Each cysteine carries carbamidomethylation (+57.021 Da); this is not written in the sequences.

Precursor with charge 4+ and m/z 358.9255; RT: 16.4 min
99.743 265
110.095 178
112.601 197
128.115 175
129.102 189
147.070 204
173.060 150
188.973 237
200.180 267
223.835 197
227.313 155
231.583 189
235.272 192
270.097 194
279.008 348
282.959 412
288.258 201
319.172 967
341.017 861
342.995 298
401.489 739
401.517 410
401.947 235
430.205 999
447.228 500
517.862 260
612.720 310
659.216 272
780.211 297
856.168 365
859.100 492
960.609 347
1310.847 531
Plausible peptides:
1) KKEEPCDVQGSR: fairly high
Monoisotopic mass: 1431.6776 Da | Share of listed intensity explained: 23% | Bonds covered: 3 of 11 | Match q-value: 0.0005 | Species: Schistosoma mansoni
Assigned peaks: y3 = 319.172, y4 = 447.228, b2(2+) = 129.102, y4-NH3 = 430.205

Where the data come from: The sample was taken from Schistosoma mansoni. Sample conditions: material: esophageal fragment of adult worm; time: adult, 45 days after mouse infection. The protease used was trypsin. Run on Q Exactive HF.